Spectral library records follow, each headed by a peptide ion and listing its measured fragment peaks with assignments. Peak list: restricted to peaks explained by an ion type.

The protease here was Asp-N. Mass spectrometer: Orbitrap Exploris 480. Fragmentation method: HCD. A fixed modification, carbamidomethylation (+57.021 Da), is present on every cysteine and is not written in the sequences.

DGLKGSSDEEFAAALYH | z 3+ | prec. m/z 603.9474
120.081 999 imm. F
136.076 120 imm. Y
156.077 300 y1
319.141 216 y2
432.224 60 y3
503.259 102 y4
574.299 189 y5
645.338 160 y6
760.349 118 b8
889.389 111 b9
1018.434 227 b10
Confidence in the match: very high, 99%